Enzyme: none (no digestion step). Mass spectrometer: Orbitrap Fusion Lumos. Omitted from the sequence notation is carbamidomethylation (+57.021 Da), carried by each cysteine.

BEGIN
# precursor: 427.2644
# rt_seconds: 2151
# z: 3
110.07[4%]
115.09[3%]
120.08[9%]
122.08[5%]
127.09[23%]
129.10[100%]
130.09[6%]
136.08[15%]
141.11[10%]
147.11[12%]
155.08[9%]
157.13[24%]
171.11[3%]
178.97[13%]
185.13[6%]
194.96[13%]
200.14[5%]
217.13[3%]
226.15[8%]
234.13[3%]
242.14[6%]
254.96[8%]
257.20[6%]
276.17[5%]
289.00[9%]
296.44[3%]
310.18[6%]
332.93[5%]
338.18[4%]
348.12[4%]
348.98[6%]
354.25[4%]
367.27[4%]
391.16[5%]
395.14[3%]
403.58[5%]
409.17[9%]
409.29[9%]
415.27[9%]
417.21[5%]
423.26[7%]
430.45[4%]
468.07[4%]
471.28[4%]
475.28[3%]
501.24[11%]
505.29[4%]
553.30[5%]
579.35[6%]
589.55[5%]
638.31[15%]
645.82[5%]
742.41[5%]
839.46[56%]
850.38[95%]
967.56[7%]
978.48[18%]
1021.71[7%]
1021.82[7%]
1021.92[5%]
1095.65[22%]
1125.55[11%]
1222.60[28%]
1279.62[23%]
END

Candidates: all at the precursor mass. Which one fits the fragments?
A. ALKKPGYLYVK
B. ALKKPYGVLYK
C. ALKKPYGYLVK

Answer: B
In terms of matched b and y ions, the counts are 6 for A, 9 for B and 7 for C.

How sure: 99%
Peak assignments: y1 = 147.11 | y2 = 310.18 | y3 = 423.26 | y5 = 579.35 | y6 = 742.41 | y7 = 839.46 | y8 = 967.56 | y9 = 1095.65 | y10+++ = 403.58 | b2 = 185.13 | y1-H2O = 129.10 | y1-NH3 = 130.09 | a2 = 157.13 | internal KKP = 354.25 | internal PYGV = 417.21 | imm Y = 136.08
Probable co-eluting peptide: GPFKPDHYRY, charge 3, m/z 427.21; its peaks: b2 = 155.08 | y2 = 338.18 | y3 = 501.24 | y4 = 638.31 | y6 = 850.38 | y7 = 978.48 | y8 = 1125.55 | y9 = 1222.60